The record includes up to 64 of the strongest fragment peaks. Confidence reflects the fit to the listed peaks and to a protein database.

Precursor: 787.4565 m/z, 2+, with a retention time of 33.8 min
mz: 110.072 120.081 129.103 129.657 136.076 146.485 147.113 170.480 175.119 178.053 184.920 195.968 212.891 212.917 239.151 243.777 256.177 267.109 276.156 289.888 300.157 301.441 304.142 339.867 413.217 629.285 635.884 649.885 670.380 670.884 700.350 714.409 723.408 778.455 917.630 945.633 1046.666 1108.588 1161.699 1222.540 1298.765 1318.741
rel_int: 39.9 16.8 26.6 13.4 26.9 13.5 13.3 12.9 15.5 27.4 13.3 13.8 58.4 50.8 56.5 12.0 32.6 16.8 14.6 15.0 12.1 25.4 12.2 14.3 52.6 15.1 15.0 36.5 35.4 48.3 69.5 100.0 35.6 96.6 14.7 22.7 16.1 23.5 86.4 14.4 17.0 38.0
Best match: VRPIPGLVLTDHEK
Match probability: 99%
Modifications: none | Precursor error: -0.2 ppm | Matched intensity: 56% | Backbone bonds with an ion: 7 of 13
Interpreted peaks: H immonium = 110.072, y1-H2O = 129.103, y1 = 147.113, b2-NH3 = 239.151, b2 = 256.177, int(HE) = 267.109, y2 = 276.156, y3 = 413.217, y5 = 629.285, b12^2+ = 649.885, b13^2+ = 714.409, prec-H2O^2+ = 778.455, a9 = 917.630, b9 = 945.633, b10 = 1046.666, y10 = 1108.588, b11 = 1161.699, b12 = 1298.765, y12 = 1318.741

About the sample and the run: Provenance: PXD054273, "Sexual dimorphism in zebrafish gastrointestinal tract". Sample species: Danio rerio. The peptides come from proteins digested with trypsin. Instrument = Q Exactive HF; fragmentation = HCD.